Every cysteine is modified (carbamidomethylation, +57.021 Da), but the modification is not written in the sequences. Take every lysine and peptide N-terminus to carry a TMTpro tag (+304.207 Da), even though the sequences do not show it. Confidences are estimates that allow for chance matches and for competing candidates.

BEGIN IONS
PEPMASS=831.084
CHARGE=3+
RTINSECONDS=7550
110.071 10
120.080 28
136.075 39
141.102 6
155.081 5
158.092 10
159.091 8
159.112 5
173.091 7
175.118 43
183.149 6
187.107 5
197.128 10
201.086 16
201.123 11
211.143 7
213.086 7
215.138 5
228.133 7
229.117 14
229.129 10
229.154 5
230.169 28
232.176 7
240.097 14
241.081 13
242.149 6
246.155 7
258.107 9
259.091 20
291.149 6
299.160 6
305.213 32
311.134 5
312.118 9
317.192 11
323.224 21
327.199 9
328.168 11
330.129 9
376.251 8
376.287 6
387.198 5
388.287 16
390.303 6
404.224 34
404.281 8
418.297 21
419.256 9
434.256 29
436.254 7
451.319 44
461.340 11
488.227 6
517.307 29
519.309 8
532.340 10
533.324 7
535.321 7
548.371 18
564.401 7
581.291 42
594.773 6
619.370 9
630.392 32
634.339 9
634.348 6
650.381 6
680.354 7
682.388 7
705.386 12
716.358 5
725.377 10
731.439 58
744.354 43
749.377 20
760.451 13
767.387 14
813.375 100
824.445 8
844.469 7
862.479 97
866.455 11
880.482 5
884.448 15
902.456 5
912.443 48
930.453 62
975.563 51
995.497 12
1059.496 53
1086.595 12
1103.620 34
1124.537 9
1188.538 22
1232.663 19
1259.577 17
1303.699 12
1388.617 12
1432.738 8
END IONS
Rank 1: EM(ox)YSVEEAEQLMTLISAAR
Certainty: 0.99
Modifications: oxidation on M2; Elemental formula: C100[13C]7H176N24[15N]2O37S2; Calculated monoisotopic mass: 2490.2307 Da; Matched intensity: 70%; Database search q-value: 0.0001
Identified fragments: 136.075: immonium Y, 158.092: y1-NH3, 159.112: int. SV-CO, 173.091: int. EA-CO, 175.118: y1, 187.107: int. SV, 197.128: int. TL-H2O, 201.086: int. EA, 201.123: int. IS, 215.138: int. TL, 229.117: int. VE, 229.129: y2-NH3, 240.097: int. EQ-H2O, 241.081: int. EE-H2O, 242.149: int. QL, 246.155: y2, 258.107: int. EQ, 259.091: int. EE, 305.213: tag ion, 312.118: int. EEA-H2O, 317.192: y3, 330.129: int. EEA, 387.198: y4-NH3, 404.224: y4, 434.256: b1, 517.307: y5, 581.291: b2, 630.392: y6, 680.354: b3-CH4SO, 716.358: a3, 731.439: y7, 744.354: b3, 767.387: b4-CH4SO, 813.375: b4-H2O, 844.469: y8-H2O, 862.479: y8, 866.455: b5-CH4SO, 902.456: a5, 912.443: b5-H2O, 930.453: b5, 975.563: y9, 995.497: b6-CH4SO, 1059.496: b6, 1086.595: y10-NH3, 1103.620: y10, 1124.537: b7-CH4SO, 1188.538: b7, 1232.663: y11, 1259.577: b8, 1303.699: y12, 1388.617: b9, 1432.738: y13

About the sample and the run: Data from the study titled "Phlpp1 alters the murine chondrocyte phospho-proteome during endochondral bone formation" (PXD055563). Origin (species): Mus musculus. The sample: material: chondrocytes; extract: total protein (unenriched); fraction: 11. The protease used was trypsin. What were the spectra measured on? Orbitrap Fusion Lumos.